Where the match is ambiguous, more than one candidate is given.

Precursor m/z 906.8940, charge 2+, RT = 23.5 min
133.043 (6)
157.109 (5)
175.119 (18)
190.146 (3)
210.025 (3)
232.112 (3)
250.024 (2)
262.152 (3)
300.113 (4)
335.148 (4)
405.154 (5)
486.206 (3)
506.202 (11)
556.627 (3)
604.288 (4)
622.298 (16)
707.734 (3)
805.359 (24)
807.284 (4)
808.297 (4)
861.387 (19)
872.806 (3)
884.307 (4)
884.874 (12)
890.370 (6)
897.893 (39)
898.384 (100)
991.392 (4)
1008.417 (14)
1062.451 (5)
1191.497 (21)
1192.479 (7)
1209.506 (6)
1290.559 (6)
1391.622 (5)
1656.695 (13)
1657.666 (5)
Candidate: RTSC(+57.02)VSNPC(+57.02)Q(+0.98)VTC(+57.02)SR (almost certain, 99%)
Modified residues: carbamidomethylation on C4, carbamidomethylation on C9, deamidation on Q10 and carbamidomethylation on C13 | Theoretical neutral mass: 1811.7713 Da | Precursor mass error: +1.2 ppm | Matched intensity: 79% | Bond coverage: 9 of 14 | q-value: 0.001 | Protein: Keratin-associated protein 11-1 (KRTAP11-1, Q8IUC1) | Taxon: Homo sapiens | Observed mass: 1811.773 Da | Order not shown by the fragments: T2-V5, S6-N7, P8-C9
Explained peaks:
* 133.043 = imm. C(cam)
* 157.109 = y1-H2O
* 175.119 = y1
* 262.152 = y2
* 405.154 = y3-NH3
* 486.206 = PC(+57.02)Q(+0.98)V internal
* 506.202 = y4-NH3
* 604.288 = b5
* 622.298 = y5
* 805.359 = b7
* 897.893 = precursor-H2O^2
* 898.384 = precursor-NH3^2
* 991.392 = y8-NH3
* 1008.417 = y8
* 1062.451 = b9
* 1191.497 = b10
* 1192.479 = y10-NH3
* 1209.506 = y10
* 1290.559 = b11
* 1391.622 = b12
* 1656.695 = y14

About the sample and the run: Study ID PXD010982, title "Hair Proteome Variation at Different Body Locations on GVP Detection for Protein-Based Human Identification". Organism(s): Homo sapiens. Single hairs solubilised by ultrasonication in DTT/ammonium bicarbonate/sodium dodecanoate, alkylated, detergent removed by ethyl acetate extraction, spin-filter concentrated, trypsin digested; nano-LC C18 107-min gradient, Q Exactive Plus, positive mode, data-dependent top-10 HCD. The digest was prepared with trypsin. The method of fragmentation was HCD.